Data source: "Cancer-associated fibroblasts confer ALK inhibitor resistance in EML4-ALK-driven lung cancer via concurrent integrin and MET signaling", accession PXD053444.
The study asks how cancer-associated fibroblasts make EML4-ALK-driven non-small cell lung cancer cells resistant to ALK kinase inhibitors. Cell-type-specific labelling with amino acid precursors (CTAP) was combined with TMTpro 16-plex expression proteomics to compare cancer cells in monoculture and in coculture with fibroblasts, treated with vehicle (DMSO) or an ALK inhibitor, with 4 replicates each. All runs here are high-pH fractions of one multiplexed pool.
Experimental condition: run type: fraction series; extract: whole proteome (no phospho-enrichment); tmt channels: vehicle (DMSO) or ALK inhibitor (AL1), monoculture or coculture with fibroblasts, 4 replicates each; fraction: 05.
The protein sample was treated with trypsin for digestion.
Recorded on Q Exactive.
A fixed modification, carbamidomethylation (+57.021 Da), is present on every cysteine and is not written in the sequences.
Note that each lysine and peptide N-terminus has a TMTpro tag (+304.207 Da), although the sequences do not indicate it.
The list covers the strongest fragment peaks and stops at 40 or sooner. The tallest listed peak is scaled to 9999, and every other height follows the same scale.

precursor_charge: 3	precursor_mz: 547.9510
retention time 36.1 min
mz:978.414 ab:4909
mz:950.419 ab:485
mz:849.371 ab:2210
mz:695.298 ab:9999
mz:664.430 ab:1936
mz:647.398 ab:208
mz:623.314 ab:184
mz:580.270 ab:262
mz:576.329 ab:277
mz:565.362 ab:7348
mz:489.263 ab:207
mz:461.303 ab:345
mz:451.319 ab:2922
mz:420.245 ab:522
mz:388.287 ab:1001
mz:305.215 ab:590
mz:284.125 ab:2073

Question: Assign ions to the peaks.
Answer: 451.32 (y1); 565.36 (y2); 664.43 (y3); 420.25 (b1); 580.27 (b2); 695.30 (b3); 849.37 (b5); 978.41 (b6); 647.40 (y3-NH3); 950.42 (a6); 284.13 (internal PGE); 305.22 (tag ion)

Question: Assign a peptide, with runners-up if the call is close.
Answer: DCDPGEVNK
Assignment confidence: very strong, 99%

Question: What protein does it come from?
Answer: Large ribosomal subunit protein mL39 (MRPL39, Q9NYK5), residues 132 to 140.

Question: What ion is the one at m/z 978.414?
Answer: The ion observed at m/z 978.414 is b6. It represents the first 6 residues (DCDPGE), charge 1+.

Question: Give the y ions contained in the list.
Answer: y1, y2 and y3.

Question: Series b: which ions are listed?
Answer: b1, b2, b3, b5 and b6.